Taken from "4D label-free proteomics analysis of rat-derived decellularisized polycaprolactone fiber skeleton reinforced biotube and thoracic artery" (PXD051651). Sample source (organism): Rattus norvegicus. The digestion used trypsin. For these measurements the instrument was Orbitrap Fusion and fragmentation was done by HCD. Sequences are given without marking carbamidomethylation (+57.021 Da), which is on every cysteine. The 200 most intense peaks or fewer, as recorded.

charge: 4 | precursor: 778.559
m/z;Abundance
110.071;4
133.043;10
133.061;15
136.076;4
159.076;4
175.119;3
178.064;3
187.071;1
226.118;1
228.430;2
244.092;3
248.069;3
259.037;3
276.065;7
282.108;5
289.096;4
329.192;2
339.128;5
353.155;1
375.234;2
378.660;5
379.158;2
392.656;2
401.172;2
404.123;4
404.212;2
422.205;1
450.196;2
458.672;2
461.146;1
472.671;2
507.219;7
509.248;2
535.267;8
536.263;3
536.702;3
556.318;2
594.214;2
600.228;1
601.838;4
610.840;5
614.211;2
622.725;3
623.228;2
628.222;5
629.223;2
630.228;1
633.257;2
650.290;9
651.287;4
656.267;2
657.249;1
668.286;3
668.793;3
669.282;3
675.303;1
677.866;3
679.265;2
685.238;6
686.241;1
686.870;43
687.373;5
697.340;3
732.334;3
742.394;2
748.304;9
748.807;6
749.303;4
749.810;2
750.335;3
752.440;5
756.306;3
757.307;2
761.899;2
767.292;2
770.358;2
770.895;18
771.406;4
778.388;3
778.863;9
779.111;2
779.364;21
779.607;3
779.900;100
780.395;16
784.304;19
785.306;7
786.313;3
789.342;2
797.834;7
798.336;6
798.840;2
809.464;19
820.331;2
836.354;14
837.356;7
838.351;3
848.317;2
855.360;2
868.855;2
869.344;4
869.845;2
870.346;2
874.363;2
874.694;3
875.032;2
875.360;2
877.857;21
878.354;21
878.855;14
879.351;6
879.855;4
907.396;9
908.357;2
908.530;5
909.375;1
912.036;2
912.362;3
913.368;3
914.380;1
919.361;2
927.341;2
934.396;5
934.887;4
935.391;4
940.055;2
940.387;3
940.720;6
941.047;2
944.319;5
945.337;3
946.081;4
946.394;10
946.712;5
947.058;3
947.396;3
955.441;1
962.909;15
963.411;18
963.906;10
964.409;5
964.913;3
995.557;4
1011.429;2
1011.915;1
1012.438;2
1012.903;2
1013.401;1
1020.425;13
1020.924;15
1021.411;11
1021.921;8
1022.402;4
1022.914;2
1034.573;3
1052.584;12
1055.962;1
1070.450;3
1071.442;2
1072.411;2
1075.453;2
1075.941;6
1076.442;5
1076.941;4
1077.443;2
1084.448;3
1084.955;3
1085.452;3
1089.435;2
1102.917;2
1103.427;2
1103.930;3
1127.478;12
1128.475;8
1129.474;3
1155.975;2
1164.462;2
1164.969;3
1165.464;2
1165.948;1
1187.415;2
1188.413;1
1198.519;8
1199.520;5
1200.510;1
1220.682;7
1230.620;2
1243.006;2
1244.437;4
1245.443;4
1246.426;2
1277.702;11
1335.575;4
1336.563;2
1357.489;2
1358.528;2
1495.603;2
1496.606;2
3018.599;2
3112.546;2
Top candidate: DCSQHGVCQDGLCVCHAGYAGEDCSIR
Posterior probability: 0.99
Competing matches: none in contention
Modifications: only the fixed ones; Elemental formula: C121H187N41O46S5; Explained intensity: 47%; Cleavages seen: 23 of 26; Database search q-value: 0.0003
Matched peaks:
878.354	y15++ isotope
877.857	y15++
784.304	b7
963.411	y17++ isotope
962.909	y17++
1020.924	y18++ isotope
836.354	y7
878.855	y15++ 2nd isotope
1020.425	y18++
1127.478	y10
963.906	y17++ 2nd isotope
133.043	imm C(cam)
907.396	y8
650.290	y5
748.304	y13++
1198.519	y11
1128.475	y10 isotope
535.267	y4
837.356	y7 isotope
785.306	b7 isotope
276.065	b2
797.834	y14++
879.351	y15++ 3rd isotope
798.336	y14++ isotope
1075.941	y19-NH3++
685.238	b6
748.807	y13++ isotope
1199.520	y11 isotope
964.409	y17++ 3rd isotope
944.319	b8
628.222	b5
1076.442	y19-NH3++ isotope
934.396	y16++
1244.437	b11
1076.941	y19-NH3++ 2nd isotope
110.071	imm H
404.123	CQD internal
749.303	y13++ 2nd isotope
869.344	y15-NH3++
1335.575	y12
136.076	imm Y
289.096	CQ internal
159.076	GE-CO internal
1245.443	b11 isotope
1070.450	y9
1129.474	y10 2nd isotope
874.694	y23+++ isotope
668.793	y12++ isotope
175.119	y1
248.069	a2
1084.955	y19++ isotope
1164.969	y20++ isotope
1085.452	y19++ 2nd isotope
1103.930	b19++ 2nd isotope
756.306	a7
1084.448	y19++
786.313	b7 2nd isotope
622.725	b11++
244.092	QD internal
668.286	y12++
536.702	b9++
1496.606	y13 isotope
798.840	y14++ 2nd isotope
594.214	b10++
1103.427	b19++ isotope
874.363	y23+++
1072.411	b9
472.671	b8++
1102.917	b19++
870.346	y15-NH3++ 2nd isotope
1495.603	y13
868.855	y15-H2O++
869.845	y15-NH3++ isotope
875.032	y23+++ 2nd isotope
633.257	y5-NH3
757.307	a7 isotope
749.810	y26++++
392.656	b7++
679.265	b12++
623.228	b11++ isotope
875.360	y23+++ 3rd isotope
1165.464	y20++ 2nd isotope
375.234	y3
614.211	b11-NH3++
1075.453	y19-H2O++
629.223	b5 isotope
1077.443	y19-NH3++ 3rd isotope
1187.415	b10
1011.429	y18-H2O++
1164.462	y20++
1188.413	b10 isotope
187.071	GE internal
686.241	b6 isotope
353.155	SQH internal
461.146	CQDG internal
1011.915	y18-NH3++
630.228	b5 2nd isotope